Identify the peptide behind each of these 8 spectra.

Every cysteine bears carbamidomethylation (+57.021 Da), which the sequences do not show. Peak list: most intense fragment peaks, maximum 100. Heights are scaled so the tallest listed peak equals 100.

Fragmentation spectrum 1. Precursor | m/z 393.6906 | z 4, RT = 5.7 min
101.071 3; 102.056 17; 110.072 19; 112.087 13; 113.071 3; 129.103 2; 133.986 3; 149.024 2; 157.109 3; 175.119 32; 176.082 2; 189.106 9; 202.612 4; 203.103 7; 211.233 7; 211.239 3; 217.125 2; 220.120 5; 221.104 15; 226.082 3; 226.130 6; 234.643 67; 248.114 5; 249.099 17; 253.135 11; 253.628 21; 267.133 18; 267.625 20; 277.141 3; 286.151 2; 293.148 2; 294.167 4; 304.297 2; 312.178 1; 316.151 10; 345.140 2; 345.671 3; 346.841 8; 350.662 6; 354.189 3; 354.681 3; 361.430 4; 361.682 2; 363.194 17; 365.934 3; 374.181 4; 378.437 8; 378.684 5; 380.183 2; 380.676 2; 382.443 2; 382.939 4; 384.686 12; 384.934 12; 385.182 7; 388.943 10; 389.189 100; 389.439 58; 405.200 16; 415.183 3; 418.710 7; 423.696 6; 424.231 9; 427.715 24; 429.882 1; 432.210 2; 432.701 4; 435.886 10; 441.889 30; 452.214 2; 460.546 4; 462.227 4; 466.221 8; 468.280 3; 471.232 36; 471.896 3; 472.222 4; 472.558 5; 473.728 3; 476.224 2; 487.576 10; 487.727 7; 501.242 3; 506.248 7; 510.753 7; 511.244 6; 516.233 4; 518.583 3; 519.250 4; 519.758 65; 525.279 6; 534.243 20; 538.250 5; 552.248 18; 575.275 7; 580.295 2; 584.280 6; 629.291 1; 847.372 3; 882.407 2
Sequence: (-17.03)-QHREPSEQEHRR, 99%
Modifications: cyclisation to pyroglutamate on the N-terminus
Formula: C63H98N26O22
Share of listed intensity explained: 70%
Cleavages seen: 9 of 11
Annotated peaks:
- y1, 175.119
- y3, 468.280
- y3^2, 234.643
- y5^2, 363.194
- y6^2, 427.715
- y7^2, 471.232
- y8^2, 519.758
- y8^3, 346.841
- y9^2, 584.280
- y10^3, 441.889
- y11^3, 487.576
- y11^4, 365.934
- b2, 249.099
- b3, 405.200
- b3^2, 203.103
- b4, 534.243
- b4^2, 267.625
- b5^2, 316.151
- b7, 847.372
- y1-H2O, 157.109
- y3-NH3^2, 226.130
- y4-NH3, 580.295
- y5-H2O^2, 354.189
- y5-NH3^2, 354.681
- y6-H2O^2, 418.710
- y7-H2O^2, 462.227
- y8-H2O^2, 510.753
- y8-NH3^2, 511.244
- y9-H2O^2, 575.275
- b4-H2O, 516.233
- b6-H2O^2, 350.662
- b7-H2O^2, 415.183
- a2, 221.104
- a4, 506.248
- prec-H2O^4, 389.189
- prec-NH3^4, 389.439
- RE internal, 286.151
- HR internal, 294.167
- SEQ internal, 345.140
- imm. Q, 101.071
- imm. E, 102.056
- imm. H, 110.072
- imm. R-NH3, 112.087

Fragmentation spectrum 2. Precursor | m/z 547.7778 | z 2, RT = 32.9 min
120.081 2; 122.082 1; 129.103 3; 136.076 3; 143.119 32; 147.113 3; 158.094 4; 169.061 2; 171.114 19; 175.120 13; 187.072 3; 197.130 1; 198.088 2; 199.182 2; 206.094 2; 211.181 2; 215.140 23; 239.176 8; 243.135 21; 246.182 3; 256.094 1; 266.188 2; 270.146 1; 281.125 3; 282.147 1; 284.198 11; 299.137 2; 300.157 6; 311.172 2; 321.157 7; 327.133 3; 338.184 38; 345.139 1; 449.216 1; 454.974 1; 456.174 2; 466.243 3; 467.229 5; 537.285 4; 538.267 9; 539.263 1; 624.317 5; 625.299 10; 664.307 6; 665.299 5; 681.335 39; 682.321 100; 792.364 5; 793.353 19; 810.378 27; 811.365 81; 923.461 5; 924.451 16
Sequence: GLIEGSAQ(+0.98)YR, 99%
Modifications: deamidation on Q8
Formula: C47H75N13O17
Share of listed intensity explained: 76%
Cleavages seen: 8 of 9
Annotated peaks:
- y1, 175.120
- y2, 338.184
- y3, 467.229
- y4, 538.267
- y5, 625.299
- y6, 682.321
- y7, 811.365
- y8, 924.451
- b2, 171.114
- b3, 284.198
- y1-NH3, 158.094
- y2-NH3, 321.157
- y3-H2O, 449.216
- y6-H2O, 664.307
- y6-NH3, 665.299
- y7-H2O, 793.353
- b3-H2O, 266.188
- a2, 143.119
- prec-NH3^2, 539.263
- EG-H2O internal, 169.061
- EG internal, 187.072
- IE-CO internal, 215.140
- IE internal, 243.135
- IEG-H2O internal, 282.147
- IEG internal, 300.157
- imm. Y, 136.076

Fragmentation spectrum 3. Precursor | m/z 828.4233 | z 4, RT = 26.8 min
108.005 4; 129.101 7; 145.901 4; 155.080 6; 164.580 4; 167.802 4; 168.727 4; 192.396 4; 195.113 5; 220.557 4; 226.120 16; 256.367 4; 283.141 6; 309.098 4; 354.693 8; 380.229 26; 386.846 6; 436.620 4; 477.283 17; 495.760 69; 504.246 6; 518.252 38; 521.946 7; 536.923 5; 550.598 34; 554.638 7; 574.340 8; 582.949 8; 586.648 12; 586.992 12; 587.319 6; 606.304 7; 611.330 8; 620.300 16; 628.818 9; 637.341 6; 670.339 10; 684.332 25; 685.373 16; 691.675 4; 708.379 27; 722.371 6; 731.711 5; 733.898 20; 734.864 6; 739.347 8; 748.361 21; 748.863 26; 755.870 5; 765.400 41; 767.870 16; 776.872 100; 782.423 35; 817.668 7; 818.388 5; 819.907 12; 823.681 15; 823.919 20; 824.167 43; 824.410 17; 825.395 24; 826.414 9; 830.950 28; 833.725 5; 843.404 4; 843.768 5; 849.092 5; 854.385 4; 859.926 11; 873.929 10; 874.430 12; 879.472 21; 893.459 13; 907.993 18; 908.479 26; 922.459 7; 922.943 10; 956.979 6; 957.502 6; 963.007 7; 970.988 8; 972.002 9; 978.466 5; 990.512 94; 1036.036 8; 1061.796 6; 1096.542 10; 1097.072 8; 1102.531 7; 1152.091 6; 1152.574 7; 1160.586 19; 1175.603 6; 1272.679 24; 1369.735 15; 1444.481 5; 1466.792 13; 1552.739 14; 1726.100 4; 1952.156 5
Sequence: (+43.01)-GRPQGPPQQGGHQQGPPPPPPGKPQGPPPQGGR, 90%
Modifications: carbamylation on the N-terminus
Formula: C143H220N50O42
Share of listed intensity explained: 51%
Cleavages seen: 14 of 32
Annotated peaks:
- y6, 611.330
- y7, 708.379
- y7^2, 354.693
- y8, 765.400
- y9, 893.459
- y10, 990.512
- y10^2, 495.760
- y13, 1272.679
- y14, 1369.735
- y14^2, 685.373
- y15, 1466.792
- y15^2, 733.898
- y16^2, 782.423
- y16^3, 521.946
- y17^2, 830.950
- y18^2, 879.472
- y18^3, 586.648
- y19^2, 907.993
- y20^2, 972.002
- y21^2, 1036.036
- b14^2, 748.863
- b17^2, 874.430
- b18^2, 922.943
- y8-NH3, 748.361
- b23-H2O^2, 1152.091
- b23-NH3^2, 1152.574
- prec-H2O^4, 823.919
- prec-NH3^4, 824.167
- GP internal, 155.080
- PP internal, 195.113
- PQ internal, 226.120
- PQG internal, 283.141
- PPGK internal, 380.229
- PPPGK internal, 477.283

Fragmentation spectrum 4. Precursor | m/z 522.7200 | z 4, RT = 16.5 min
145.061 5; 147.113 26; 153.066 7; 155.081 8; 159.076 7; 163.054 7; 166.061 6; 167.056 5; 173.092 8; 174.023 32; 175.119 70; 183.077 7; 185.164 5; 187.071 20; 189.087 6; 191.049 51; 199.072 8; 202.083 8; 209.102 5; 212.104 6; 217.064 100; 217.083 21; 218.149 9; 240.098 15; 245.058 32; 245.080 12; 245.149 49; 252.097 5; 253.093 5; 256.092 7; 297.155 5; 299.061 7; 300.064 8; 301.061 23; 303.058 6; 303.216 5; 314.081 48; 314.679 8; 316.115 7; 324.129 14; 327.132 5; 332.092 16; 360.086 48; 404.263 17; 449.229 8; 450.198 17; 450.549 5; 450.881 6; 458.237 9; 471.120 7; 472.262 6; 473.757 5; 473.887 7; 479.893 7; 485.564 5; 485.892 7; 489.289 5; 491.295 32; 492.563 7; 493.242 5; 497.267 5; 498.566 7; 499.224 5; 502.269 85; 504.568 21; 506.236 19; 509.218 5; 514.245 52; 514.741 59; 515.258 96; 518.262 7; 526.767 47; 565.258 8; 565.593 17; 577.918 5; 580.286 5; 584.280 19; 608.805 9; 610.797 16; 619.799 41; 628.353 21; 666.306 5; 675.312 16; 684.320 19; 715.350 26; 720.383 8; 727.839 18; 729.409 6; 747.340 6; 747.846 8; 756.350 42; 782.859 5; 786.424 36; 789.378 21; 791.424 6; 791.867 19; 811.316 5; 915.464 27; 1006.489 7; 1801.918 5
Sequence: (+43.01)-M(+15.99)ADEAGSEADHEGTHSTKR, 90%
Modifications: carbamylation on the N-terminus and oxidation on M1
Formula: C80H126N28O36S
Share of listed intensity explained: 35%
Cleavages seen: 16 of 18
Annotated peaks:
- y1, 175.119
- y2, 303.216
- y3, 404.263
- y4, 491.295
- y5, 628.353
- y5^2, 314.679
- y6, 729.409
- y7, 786.424
- y8, 915.464
- y8^2, 458.237
- y9^2, 526.767
- y10^2, 584.280
- y11^2, 619.799
- y12^2, 684.320
- y13^2, 727.839
- y13^3, 485.564
- y14^2, 756.350
- y14^3, 504.568
- y15^2, 791.867
- b1, 191.049
- y8-H2O^2, 449.229
- y11-H2O^2, 610.797
- y12-H2O^2, 675.312
- y14-H2O^2, 747.340
- y15-H2O^2, 782.859
- a1, 163.054
- ADE internal, 316.115
- ADH internal, 324.129
- y14-H2O^2 isotope, 747.846

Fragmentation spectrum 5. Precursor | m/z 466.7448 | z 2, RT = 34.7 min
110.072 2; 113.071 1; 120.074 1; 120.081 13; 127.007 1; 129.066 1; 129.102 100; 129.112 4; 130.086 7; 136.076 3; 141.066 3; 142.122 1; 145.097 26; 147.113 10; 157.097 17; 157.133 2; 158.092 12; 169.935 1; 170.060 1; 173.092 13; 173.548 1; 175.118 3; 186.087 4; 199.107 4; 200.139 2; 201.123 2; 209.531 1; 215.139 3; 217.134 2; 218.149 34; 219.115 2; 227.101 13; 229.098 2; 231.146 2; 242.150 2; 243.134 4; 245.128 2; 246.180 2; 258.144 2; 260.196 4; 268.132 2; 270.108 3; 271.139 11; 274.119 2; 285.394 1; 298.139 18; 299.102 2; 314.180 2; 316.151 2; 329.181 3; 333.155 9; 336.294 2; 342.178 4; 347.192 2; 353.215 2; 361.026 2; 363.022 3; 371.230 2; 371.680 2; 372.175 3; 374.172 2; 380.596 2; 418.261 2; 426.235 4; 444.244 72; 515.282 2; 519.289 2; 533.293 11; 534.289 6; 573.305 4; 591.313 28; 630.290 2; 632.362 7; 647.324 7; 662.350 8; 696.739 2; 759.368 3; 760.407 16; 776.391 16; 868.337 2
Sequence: GVNAFPEAK, 99%
Modifications: none
Formula: C42H65N11O13
Share of listed intensity explained: 69%
Cleavages seen: 7 of 8
Annotated peaks:
- y1, 147.113
- y2, 218.149
- y3, 347.192
- y4, 444.244
- y5, 591.313
- y6, 662.350
- y7, 776.391
- b2, 157.097
- b3, 271.139
- b4, 342.178
- y1-NH3, 130.086
- y2-H2O, 200.139
- y2-NH3, 201.123
- y3-H2O, 329.181
- y4-H2O, 426.235
- y5-H2O, 573.305
- y7-NH3, 759.368
- a2, 129.102
- a4, 314.180
- NA-CO internal, 158.092
- NA internal, 186.087
- PE-CO internal, 199.107
- FP-CO internal, 217.134
- PE internal, 227.101
- FP internal, 245.128
- PEA internal, 298.139
- NAF internal, 333.155
- FPE internal, 374.172
- imm. F, 120.081

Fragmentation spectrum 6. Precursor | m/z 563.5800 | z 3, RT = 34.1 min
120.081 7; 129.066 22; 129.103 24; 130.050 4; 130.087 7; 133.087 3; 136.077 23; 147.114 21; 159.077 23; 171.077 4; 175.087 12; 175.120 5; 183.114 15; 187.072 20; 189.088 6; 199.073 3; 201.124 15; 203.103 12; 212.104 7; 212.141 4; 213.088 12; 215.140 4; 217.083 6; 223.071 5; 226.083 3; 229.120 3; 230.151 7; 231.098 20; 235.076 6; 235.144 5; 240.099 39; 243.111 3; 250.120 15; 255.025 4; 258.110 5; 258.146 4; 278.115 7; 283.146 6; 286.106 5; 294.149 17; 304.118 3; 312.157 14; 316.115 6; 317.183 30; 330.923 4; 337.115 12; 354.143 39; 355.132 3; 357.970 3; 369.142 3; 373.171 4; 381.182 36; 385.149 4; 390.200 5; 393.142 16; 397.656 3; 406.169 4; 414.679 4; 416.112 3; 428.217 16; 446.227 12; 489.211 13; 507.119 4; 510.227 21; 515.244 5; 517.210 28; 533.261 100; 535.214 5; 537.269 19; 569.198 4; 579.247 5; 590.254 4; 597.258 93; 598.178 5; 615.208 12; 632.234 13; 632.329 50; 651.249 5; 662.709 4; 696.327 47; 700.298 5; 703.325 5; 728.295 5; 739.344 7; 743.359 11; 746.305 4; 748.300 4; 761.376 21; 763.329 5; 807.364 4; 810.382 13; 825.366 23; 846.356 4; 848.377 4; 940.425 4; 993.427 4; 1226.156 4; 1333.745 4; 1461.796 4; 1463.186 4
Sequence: EQNYDLTEVSESM(+15.99)K, 90%
Modifications: oxidation on M13
Formula: C69H109N17O30S
Share of listed intensity explained: 58%
Cleavages seen: 10 of 13
Annotated peaks:
- y1, 147.114
- y2, 294.149
- y3, 381.182
- y4, 510.227
- y5, 597.258
- y6, 696.327
- y7, 825.366
- b2, 258.110
- b4, 535.214
- b6, 763.329
- b8, 993.427
- y1-H2O, 129.103
- y1-NH3, 130.087
- y2-CH4SO, 230.151
- y3-CH4SO, 317.183
- y4-CH4SO, 446.227
- y5-CH4SO, 533.261
- y5-H2O, 579.247
- y6-CH4SO, 632.329
- y7-CH4SO, 761.376
- y7-H2O, 807.364
- b2-H2O, 240.099
- b3-H2O, 354.143
- b4-H2O, 517.210
- b5-H2O, 632.234
- b6-NH3, 746.305
- SES-H2O internal, 286.106
- SES internal, 304.118
- NYD internal, 393.142
- imm. Y, 136.077

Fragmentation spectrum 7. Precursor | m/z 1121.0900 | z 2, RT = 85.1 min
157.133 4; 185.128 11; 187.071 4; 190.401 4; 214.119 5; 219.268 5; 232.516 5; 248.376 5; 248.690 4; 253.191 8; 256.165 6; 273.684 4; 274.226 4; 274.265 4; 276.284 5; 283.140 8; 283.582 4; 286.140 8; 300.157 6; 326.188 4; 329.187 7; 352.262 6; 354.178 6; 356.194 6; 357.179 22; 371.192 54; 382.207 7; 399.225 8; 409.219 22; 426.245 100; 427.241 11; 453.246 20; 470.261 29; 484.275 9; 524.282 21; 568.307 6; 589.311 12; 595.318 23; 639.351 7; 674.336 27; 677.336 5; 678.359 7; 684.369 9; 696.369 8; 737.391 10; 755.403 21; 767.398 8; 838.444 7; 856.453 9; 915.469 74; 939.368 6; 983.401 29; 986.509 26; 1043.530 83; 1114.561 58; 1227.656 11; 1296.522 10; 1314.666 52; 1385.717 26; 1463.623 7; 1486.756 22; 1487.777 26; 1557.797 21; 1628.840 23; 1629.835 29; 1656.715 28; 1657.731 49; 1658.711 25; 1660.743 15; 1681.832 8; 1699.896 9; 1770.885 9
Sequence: GTVAAAAAAATASIAGAPTQYPPGR, 99%
Modifications: none
Formula: C97H157N29O32
Share of listed intensity explained: 59%
Cleavages seen: 15 of 24
Annotated peaks:
- y4, 426.245
- y5, 589.311
- y8, 915.469
- y9, 986.509
- y10, 1043.530
- y11, 1114.561
- y12, 1227.656
- y13, 1314.666
- y14, 1385.717
- y15, 1486.756
- y16, 1557.797
- y17, 1628.840
- y18, 1699.896
- y19, 1770.885
- b4, 329.187
- b9, 684.369
- b10, 755.403
- b11, 856.453
- y4-NH3, 409.219
- b5-H2O, 382.207
- b6-H2O, 453.246
- b7-H2O, 524.282
- b8-H2O, 595.318
- b10-H2O, 737.391
- b11-H2O, 838.444
- IA-CO internal, 157.133
- IA internal, 185.128
- AAA internal, 214.119
- y17 isotope, 1629.835

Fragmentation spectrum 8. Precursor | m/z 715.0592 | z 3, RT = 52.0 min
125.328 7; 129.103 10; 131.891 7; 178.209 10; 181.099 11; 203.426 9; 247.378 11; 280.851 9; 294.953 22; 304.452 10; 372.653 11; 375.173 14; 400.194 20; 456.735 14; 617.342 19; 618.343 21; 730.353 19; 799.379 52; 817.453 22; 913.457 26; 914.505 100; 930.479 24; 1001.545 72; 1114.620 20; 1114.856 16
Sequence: M(+15.99)NIQNISIVLSPTVQISNR, 90%
Modifications: oxidation on M1
Formula: C91H159N27O30S
Share of listed intensity explained: 66%
Cleavages seen: 8 of 18
Annotated peaks:
- y5, 617.342
- y7, 817.453
- y8, 914.505
- y9, 1001.545
- y10, 1114.620
- b3, 375.173
- b6, 730.353
- b8, 930.479
- b7-H2O, 799.379
- b8-NH3, 913.457

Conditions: In terms of species, the sample is from Homo sapiens. Protein digestion was performed with trypsin. Which fragmentation method? HCD.